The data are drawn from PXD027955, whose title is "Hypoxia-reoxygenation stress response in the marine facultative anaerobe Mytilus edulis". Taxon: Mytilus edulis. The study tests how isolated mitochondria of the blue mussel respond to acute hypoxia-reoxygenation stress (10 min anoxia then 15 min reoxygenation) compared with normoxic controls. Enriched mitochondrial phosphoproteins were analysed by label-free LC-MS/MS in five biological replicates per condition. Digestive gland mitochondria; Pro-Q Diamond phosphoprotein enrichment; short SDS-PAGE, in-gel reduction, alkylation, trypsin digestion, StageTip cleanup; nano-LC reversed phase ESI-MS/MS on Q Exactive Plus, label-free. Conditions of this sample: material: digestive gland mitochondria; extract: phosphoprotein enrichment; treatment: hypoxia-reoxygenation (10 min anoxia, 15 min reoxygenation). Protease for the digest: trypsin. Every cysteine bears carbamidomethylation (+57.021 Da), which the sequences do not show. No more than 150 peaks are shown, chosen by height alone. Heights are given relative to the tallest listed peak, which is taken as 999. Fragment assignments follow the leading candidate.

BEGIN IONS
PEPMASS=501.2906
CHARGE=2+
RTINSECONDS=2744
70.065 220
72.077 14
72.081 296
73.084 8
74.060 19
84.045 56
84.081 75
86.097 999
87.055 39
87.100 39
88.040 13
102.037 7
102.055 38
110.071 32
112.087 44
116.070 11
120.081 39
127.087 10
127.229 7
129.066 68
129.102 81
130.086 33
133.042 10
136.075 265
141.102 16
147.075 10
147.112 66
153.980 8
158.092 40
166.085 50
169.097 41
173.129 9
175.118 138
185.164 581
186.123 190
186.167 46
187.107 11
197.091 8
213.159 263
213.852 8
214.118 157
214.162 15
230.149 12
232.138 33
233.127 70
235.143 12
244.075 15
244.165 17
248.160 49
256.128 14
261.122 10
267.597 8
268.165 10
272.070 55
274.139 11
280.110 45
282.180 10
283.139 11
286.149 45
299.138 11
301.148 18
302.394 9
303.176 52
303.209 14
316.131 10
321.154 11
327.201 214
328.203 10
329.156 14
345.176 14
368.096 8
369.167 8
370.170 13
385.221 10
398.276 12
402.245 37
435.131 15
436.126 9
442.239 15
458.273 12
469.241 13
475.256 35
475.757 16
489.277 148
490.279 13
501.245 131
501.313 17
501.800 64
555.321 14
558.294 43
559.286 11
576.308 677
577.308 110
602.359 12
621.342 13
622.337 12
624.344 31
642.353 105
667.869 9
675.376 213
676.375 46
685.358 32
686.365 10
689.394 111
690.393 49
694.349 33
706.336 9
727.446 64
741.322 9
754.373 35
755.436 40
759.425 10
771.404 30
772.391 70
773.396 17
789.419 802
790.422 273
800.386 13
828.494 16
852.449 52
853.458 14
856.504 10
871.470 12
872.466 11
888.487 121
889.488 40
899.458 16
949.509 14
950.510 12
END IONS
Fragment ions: {"175.118": "y1", "232.138": "y2", "303.176": "y3", "402.245": "y4", "489.277": "y5", "576.308": "y6", "675.376": "y7", "789.419": "y8", "888.487": "y9", "213.159": "b2", "327.201": "b3", "158.092": "y1-NH3", "286.149": "y3-NH3", "385.221": "y4-NH3", "558.294": "y6-H2O", "559.286": "y6-NH3", "771.404": "y8-H2O", "772.391": "y8-NH3", "185.164": "a2", "129.066": "internal AG", "169.097": "internal VS-H2O", "186.123": "internal VN-CO", "187.107": "internal VS", "214.118": "internal VN", "256.128": "internal VSS-H2O", "274.139": "internal VSS", "283.139": "internal NVS-H2O", "301.148": "internal NVS", "345.176": "internal SSVA", "72.081": "Imm-V", "86.097": "Imm-L/I", "87.055": "Imm-N", "112.087": "Imm-R-NH3", "73.084": "Imm-V 13C", "87.100": "Imm-L/I 13C", "186.167": "a2 13C", "214.162": "b2 13C", "328.203": "b3 13C", "490.279": "y5 13C", "577.308": "y6 13C", "676.375": "y7 13C", "773.396": "y8-NH3 13C", "790.422": "y8 13C", "889.488": "y9 13C"}
Candidate: IVNVSSVAGR
Reliability: 0.99
Modified residues: none | Elemental formula: C42H76N14O14 | Calculated monoisotopic mass: 1000.5665 Da | Precursor error: +0.1 ppm | Matched intensity: 70% | Cleavages seen: 9 of 9 | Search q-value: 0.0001 | Protein: E1.1.1.30 (MEDL_68678, A0A8S3VJH1) | Residues: 187-196 | Species: Mytilus edulis | Order not fixed by the main ion series: none